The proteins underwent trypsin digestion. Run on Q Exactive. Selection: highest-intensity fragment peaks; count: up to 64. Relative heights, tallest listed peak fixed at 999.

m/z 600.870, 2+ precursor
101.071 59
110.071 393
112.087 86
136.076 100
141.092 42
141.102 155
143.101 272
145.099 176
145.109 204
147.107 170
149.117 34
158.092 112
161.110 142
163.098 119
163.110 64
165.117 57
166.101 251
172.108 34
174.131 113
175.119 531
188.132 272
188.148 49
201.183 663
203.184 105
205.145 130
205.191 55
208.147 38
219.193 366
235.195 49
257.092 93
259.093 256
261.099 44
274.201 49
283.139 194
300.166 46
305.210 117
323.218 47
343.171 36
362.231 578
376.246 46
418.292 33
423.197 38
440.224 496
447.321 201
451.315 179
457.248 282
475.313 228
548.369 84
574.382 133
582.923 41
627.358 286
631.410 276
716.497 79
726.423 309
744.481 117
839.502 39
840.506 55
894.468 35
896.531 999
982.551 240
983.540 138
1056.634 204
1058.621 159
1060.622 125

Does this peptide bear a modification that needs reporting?
Yes. Reportable: an iTRAQ 8-plex tag on the N-terminus.

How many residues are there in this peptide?
The peptide has 9 residues.

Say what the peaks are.
175.119 y1
457.248 y4
627.358 y6
726.423 y7
839.502 y8
362.231 b1
475.313 b2
574.382 b3
631.410 b4
744.481 b5
158.092 y1-NH3
343.171 y3-NH3
440.224 y4-NH3
447.321 a2
283.139 int. PGQ
101.071 imm(Q)
112.087 imm(R-NH3)
305.210 intact tag

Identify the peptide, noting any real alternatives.
- (itraq8)-GIVGLPGQR - 95%

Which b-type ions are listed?
b1, b2, b3, b4 and b5.

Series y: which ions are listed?
y1, y4, y6, y7 and y8.

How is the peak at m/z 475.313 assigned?
The ion b2 gives the peak at m/z 475.313; it corresponds to the first 2 residues (GI), charge 1+.